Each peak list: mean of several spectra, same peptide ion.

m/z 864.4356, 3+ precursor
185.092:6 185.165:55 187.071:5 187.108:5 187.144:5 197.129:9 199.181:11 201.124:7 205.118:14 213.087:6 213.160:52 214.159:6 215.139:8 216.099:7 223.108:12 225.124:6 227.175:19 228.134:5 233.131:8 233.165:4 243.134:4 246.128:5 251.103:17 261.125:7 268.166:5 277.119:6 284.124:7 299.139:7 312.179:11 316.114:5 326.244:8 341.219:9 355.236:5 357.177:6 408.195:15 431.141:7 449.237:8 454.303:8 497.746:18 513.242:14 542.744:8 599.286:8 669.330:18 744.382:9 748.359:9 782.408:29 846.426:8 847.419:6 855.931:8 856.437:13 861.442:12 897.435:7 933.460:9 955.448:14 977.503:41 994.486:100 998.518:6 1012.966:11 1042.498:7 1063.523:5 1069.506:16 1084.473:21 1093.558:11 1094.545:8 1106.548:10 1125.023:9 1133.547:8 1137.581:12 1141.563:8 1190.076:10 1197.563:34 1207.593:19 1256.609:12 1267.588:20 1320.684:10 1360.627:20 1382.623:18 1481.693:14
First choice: IVLQLDGEEIVDC[+71.0371]VPDIGYHHR
Confidence: confident, 99%
Alternatives: none close
Calculated monoisotopic mass: 2590.2850 Da
Identified fragments: 185.09 (internal PD-CO), 185.17 (a2+), 187.07 (internal GE), 197.13 (internal VP), 213.09 (internal PD), 213.16 (b2+), 214.16 (b2+ M+1), 215.14 (internal EI-CO), 225.12 (y3++), 243.13 (internal EI), 312.18 (y2+), 316.11 (internal GEE), 326.24 (b3+), 341.22 (internal VLQ), 355.24 (internal LQL), 357.18 (internal QLD), 431.14 (internal DGEE), 449.24 (y3+), 454.30 (b4+), 497.75 (y8++), 669.33 (y5+), 782.41 (y6+), 897.44 (y7+), 955.45 (y16++), 994.49 (y8+), 1012.97 (y17++), 1069.51 (y18++), 1093.56 (y9+), 1094.55 (y9+ M+1), 1125.02 (y19-NH3++), 1133.55 (y19++), 1190.08 (y20++), 1267.59 (y10+), 1382.62 (y11+), 1481.69 (y12+)

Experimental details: Organism: Escherichia coli. The technique used to fragment the peptides was HCD.